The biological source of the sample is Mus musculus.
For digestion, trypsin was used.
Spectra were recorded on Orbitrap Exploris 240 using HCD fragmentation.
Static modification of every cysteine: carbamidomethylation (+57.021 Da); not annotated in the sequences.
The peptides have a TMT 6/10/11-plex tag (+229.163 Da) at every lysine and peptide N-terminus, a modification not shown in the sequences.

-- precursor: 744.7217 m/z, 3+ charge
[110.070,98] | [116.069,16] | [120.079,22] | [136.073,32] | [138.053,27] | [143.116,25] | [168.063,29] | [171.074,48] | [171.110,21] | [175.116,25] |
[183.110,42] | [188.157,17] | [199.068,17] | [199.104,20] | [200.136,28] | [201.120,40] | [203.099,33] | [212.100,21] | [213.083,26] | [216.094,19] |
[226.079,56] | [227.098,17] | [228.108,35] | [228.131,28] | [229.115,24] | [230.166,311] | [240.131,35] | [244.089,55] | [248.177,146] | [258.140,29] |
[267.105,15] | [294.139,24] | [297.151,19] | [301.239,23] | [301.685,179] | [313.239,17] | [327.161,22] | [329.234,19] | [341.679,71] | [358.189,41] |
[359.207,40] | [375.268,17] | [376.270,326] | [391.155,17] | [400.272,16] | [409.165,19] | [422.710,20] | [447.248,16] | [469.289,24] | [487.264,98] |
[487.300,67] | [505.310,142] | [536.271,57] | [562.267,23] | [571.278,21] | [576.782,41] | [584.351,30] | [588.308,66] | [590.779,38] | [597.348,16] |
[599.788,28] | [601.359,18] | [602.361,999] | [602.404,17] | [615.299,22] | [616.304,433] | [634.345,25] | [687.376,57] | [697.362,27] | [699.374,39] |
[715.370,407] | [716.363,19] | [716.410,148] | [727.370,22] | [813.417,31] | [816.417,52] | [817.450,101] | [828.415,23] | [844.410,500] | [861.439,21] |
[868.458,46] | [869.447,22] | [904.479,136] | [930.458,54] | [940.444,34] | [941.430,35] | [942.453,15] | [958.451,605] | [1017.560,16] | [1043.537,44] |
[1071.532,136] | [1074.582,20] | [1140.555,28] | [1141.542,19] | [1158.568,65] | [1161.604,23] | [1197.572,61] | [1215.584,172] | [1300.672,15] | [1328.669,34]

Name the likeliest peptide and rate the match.
EQEVENLSGLSTNPEK
Confidence: 99%

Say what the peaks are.
376.27 y1
505.31 y2
602.36 y3
301.69 y3++
817.45 y5
904.48 y6
1017.56 y7
1074.58 y8
1161.60 y9
359.21 b1
487.26 b2
616.30 b3
715.37 b4
844.41 b5
958.45 b6
1071.53 b7
1158.57 b8
1215.58 b9
1328.67 b10
487.30 y2-H2O
584.35 y3-H2O
699.37 y4-NH3
697.36 b4-H2O
940.44 b6-H2O
941.43 b6-NH3
1140.56 b8-H2O
1141.54 b8-NH3
1197.57 b9-H2O
588.31 a3
687.38 a4
816.42 a5
930.46 a6
1043.54 a7
1300.67 a10
143.12 internal GL-CO
171.11 internal GL
183.11 internal LS-H2O
199.10 internal PE-CO
200.14 internal NL-CO
201.12 internal LS
212.10 internal NP
216.09 internal TN
226.08 internal EN-H2O
227.10 internal PE
228.13 internal NL
229.12 internal EV
240.13 internal LSG-H2O
244.09 internal EN
258.14 internal LSG
230.17 whole tag

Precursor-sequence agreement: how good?
Expected m/z 744.7302; deviation -11.4 ppm.